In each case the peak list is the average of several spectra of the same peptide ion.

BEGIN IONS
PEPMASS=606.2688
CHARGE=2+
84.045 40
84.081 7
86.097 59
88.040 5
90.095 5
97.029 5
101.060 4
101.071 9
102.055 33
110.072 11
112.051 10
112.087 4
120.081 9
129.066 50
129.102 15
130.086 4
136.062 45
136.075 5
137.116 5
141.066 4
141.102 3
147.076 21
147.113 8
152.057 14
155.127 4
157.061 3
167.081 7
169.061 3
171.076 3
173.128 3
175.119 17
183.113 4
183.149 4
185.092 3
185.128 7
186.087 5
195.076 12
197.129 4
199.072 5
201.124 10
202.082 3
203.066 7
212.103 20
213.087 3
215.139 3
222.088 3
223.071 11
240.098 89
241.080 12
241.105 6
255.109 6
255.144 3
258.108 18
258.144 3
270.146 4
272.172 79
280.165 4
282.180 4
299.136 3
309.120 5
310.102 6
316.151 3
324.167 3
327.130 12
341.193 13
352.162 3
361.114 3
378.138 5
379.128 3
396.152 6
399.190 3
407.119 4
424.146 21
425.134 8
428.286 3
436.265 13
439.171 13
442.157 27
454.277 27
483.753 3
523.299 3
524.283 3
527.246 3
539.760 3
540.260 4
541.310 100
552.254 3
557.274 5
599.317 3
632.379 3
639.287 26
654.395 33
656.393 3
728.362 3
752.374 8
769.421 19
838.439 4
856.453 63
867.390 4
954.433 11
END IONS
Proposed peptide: EQSDISIS(+79.97)PR (99%)
Modifications: phosphorylation on S8
Elemental formula: C46H79N14O22P
Monoisotopic mass: 1210.5231 Da
Order not fixed by the main ion series: E1-Q2
Peak annotations: 175.119 [y1]; 272.172 [y2]; 439.171 [y3]; 552.254 [y4]; 639.287 [y5]; 752.374 [y6]; 867.390 [y7]; 954.433 [y8]; 258.108 [b2]; 255.144 [y2-NH3]; 341.193 [y3-H3PO4]; 454.277 [y4-H3PO4]; 541.310 [y5-H3PO4]; 654.395 [y6-H3PO4]; 769.421 [y7-H3PO4]; 856.453 [y8-H3PO4]; 240.098 [b2-H2O]; 241.080 [b2-NH3]; 327.130 [b3-H2O]; 442.157 [b4-H2O]; 102.055 [a1]; 173.128 [internal IS-CO]; 183.113 [internal IS-H2O]; 201.124 [internal IS]; 203.066 [internal SD]; 316.151 [internal SDI]; 378.138 [internal IS(+79.97)P]; 84.045 [imm(E-H2O)]; 86.097 [imm(L/I)]; 88.040 [imm(D)]; 101.071 [imm(Q)]; 112.087 [imm(R-NH3)]; 241.105 [b2-H2O isotope]

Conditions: Sample from Mus musculus. Fragmentation by HCD.